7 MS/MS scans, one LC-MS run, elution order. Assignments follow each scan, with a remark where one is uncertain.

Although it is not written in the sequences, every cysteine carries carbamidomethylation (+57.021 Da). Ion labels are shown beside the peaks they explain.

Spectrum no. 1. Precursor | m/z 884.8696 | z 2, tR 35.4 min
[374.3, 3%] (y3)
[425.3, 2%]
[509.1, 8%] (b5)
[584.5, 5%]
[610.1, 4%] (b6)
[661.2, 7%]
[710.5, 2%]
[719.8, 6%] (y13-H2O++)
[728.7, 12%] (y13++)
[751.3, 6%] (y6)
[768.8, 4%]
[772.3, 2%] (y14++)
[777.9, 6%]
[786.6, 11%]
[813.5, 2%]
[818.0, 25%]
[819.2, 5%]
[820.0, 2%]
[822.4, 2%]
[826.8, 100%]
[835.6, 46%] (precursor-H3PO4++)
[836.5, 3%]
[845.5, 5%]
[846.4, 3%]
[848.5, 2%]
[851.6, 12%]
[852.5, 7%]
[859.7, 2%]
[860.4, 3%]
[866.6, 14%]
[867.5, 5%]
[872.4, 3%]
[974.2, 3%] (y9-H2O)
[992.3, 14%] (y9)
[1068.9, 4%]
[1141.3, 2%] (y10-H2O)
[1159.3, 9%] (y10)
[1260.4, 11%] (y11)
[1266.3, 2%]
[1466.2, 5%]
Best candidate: (-17.03)-QNSPVTS(+79.97)PGSS(+79.97)PLAQR
Chance of being right: 80%
Other possibilities: (-17.03)-QNSPVTSPGS(+79.97)S(+79.97)PLAQR, 10%

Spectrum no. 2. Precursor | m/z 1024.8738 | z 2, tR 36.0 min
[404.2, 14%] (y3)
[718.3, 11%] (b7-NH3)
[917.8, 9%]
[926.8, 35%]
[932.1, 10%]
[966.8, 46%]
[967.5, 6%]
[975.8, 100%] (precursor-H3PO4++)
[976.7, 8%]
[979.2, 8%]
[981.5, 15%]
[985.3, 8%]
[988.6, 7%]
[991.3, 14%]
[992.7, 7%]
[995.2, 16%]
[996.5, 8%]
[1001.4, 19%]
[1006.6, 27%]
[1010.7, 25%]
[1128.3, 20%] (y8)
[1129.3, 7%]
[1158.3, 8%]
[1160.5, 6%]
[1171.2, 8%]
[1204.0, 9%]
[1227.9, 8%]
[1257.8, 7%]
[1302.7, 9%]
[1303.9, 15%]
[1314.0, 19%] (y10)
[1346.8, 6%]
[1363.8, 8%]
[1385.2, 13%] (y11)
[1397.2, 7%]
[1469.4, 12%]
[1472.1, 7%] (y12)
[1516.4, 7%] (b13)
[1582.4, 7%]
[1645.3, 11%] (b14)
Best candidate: NIGYESASVS(+79.97)S(+79.97)TCEPCK
Chance of being right: 20%
Other possibilities: NIGYESASVS(+79.97)ST(+79.97)CEPCK, 20%; NIGYESASVSS(+79.97)T(+79.97)CEPCK, 20%; NIGYESAS(+79.97)VSS(+79.97)TCEPCK, 15%

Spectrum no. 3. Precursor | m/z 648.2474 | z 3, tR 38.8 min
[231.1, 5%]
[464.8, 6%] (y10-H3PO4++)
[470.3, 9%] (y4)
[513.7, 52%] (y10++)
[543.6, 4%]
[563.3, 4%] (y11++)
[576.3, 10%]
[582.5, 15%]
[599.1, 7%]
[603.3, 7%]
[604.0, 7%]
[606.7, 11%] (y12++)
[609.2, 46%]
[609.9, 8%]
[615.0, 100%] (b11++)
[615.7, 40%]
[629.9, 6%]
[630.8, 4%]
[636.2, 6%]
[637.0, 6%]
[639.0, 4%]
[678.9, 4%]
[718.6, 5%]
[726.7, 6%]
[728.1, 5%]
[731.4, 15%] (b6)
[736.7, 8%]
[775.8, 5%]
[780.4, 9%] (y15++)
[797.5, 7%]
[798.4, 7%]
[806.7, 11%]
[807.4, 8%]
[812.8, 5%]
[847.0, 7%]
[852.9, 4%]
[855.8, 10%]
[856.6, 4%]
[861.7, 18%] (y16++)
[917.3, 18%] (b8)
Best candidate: GYYSPYSVS(+79.97)GSGSTAGS(+79.97)R
Chance of being right: 25%
Other possibilities: GYYSPYSVS(+79.97)GSGS(+79.97)TAGSR, 20%; GYYSPYSVSGS(+79.97)GS(+79.97)TAGSR, 10%; GYYSPYSVSGSGS(+79.97)TAGS(+79.97)R, 10%

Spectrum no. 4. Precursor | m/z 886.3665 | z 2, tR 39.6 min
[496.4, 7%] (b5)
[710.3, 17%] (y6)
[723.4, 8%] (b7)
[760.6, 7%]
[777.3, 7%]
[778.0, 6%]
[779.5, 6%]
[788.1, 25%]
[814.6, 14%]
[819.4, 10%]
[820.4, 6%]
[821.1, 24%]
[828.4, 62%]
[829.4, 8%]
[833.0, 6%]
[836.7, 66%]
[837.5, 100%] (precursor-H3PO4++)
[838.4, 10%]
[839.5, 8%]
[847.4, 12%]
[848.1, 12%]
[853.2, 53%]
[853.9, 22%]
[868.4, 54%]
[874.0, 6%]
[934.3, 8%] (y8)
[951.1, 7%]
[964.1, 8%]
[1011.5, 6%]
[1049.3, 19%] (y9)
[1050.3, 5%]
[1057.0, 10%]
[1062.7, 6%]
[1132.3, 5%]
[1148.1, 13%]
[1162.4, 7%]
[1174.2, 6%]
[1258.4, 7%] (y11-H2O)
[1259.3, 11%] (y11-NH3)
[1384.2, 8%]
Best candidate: APDVLQVDGS(+79.97)PSSS(+79.97)PR
Chance of being right: 60%
Other possibilities: APDVLQVDGS(+79.97)PSS(+79.97)SPR, 15%; APDVLQVDGS(+79.97)PS(+79.97)SSPR, 15%

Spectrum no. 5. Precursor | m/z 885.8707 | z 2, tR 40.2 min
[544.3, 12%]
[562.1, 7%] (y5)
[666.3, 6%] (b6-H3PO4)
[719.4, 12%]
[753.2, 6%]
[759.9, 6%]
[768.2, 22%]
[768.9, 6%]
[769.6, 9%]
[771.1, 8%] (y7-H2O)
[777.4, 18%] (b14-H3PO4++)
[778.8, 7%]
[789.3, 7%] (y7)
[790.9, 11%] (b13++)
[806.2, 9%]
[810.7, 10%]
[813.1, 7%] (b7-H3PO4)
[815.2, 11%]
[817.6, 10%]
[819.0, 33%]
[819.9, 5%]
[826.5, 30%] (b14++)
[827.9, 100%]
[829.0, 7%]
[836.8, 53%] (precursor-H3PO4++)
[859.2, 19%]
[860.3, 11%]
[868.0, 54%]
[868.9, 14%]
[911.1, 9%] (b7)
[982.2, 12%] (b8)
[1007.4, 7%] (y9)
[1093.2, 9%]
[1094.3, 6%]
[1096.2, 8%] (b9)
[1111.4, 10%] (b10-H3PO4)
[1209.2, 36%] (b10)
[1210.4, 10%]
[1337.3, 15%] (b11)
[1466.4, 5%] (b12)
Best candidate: LKS(+79.97)S(+79.97)TSFANIQENAT
Chance of being right: 40%
Other possibilities: LKSS(+79.97)TS(+79.97)FANIQENAT, 15%; LKS(+79.97)STS(+79.97)FANIQENAT, 15%; LKS(+79.97)ST(+79.97)SFANIQENAT, 10%

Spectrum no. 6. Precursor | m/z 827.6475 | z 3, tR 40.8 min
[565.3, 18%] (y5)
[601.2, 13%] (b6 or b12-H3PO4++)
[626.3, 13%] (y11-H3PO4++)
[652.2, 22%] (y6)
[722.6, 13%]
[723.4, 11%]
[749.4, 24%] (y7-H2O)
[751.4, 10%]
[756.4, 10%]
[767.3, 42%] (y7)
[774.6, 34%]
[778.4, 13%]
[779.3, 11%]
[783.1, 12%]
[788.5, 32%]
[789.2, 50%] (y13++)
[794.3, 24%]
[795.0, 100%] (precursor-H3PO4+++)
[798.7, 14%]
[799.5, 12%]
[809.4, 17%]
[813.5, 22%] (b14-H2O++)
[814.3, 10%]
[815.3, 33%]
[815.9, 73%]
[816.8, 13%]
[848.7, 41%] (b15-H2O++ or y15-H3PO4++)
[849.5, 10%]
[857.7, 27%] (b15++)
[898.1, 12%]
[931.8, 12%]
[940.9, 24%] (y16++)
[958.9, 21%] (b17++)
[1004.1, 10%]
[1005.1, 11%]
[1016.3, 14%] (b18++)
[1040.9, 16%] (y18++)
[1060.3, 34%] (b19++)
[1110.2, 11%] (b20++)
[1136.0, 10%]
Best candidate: SALEAESESLDS(+79.97)Y(+79.97)TADSDSTSR
Chance of being right: 20%
Other possibilities: SALEAESES(+79.97)LDS(+79.97)YTADSDSTSR, 15%; SALEAESES(+79.97)LDSY(+79.97)TADSDSTSR, 10%; SALEAESESLDS(+79.97)YT(+79.97)ADSDSTSR, 10%

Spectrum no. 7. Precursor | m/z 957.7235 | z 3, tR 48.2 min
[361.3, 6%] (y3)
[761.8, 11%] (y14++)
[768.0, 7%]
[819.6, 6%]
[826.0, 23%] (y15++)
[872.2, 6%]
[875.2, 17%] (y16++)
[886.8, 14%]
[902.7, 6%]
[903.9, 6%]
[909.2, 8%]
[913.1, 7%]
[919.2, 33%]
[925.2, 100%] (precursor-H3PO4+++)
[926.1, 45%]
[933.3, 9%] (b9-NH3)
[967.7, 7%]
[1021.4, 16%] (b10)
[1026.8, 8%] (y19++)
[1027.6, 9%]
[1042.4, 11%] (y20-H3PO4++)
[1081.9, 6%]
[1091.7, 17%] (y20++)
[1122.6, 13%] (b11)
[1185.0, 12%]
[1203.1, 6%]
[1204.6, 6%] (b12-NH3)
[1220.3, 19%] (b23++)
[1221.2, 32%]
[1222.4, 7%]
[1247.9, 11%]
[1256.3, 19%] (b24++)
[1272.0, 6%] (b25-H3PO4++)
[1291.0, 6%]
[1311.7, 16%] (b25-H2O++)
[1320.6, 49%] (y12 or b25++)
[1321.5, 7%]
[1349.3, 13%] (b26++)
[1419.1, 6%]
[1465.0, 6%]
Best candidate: SLGNNGFEMATVQDSSS(+79.97)PLS(+79.97)DAAAEGR
Chance of being right: 25%
Other possibilities: SLGNNGFEMATVQDS(+79.97)SS(+79.97)PLSDAAAEGR, 20%; SLGNNGFEMATVQDS(+79.97)SSPLS(+79.97)DAAAEGR, 20%; SLGNNGFEMATVQDSS(+79.97)SPLS(+79.97)DAAAEGR, 10%

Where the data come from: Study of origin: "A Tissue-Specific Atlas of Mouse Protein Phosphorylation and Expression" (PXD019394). The sample comes from Mus musculus. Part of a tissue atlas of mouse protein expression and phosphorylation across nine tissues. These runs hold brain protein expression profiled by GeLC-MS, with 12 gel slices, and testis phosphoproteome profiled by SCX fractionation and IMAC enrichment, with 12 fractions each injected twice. Proteins were cut into peptides with trypsin. Run on LTQ Orbitrap, fragmented with CID. The fragment scans are low resolution (about ±0.5 m/z).